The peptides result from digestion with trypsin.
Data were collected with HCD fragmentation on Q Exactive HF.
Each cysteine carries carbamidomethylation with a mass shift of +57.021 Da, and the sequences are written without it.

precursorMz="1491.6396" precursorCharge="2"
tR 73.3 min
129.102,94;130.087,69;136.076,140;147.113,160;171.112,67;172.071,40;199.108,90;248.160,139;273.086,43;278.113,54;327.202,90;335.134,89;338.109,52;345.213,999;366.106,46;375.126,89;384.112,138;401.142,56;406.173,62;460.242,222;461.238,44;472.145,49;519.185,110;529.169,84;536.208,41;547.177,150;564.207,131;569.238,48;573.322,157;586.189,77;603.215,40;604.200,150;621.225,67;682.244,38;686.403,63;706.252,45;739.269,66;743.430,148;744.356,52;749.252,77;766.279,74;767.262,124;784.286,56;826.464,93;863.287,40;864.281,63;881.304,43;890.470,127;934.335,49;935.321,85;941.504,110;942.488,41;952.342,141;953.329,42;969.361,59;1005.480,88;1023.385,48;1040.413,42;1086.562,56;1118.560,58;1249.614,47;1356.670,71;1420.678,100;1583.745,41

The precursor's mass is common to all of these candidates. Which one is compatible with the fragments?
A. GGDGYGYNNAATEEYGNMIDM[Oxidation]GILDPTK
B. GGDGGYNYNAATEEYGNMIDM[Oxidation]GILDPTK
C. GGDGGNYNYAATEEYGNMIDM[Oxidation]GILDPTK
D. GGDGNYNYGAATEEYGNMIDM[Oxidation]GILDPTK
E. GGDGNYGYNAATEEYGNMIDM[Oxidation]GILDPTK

The answer is E. Ion types: b and y; matched: 16 for A, 17 for B, 16 for C, 17 for D and 19 for E.

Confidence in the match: 0.99
Interpreted peaks: 147.113 -> y1 | 248.160 -> y2 | 345.213 -> y3 | 460.242 -> y4 | 573.322 -> y5 | 686.403 -> y6 | 743.430 -> y7 | 890.470 -> y8 | 1005.480 -> y9 | 1118.560 -> y10 | 1249.614 -> y11 | 1420.678 -> y13 | 1583.745 -> y14 | 401.142 -> b5 | 564.207 -> b6 | 621.225 -> b7 | 784.286 -> b8 | 969.361 -> b10 | 1040.413 -> b11 | 129.102 -> y1-H2O | 130.087 -> y1-NH3 | 327.202 -> y3-H2O | 826.464 -> y8-CH4SO | 384.112 -> b5-NH3 | 547.177 -> b6-NH3 | 603.215 -> b7-H2O | 604.200 -> b7-NH3 | 766.279 -> b8-H2O | 767.262 -> b8-NH3 | 881.304 -> b9-NH3 | 952.342 -> b10-NH3 | 1023.385 -> b11-NH3 | 536.208 -> a6 | 171.112 -> internal GI | 172.071 -> internal GN | 199.108 -> internal PT | 278.113 -> internal NY | 335.134 -> internal GNY | 406.173 -> internal GYNA | 136.076 -> imm(Y)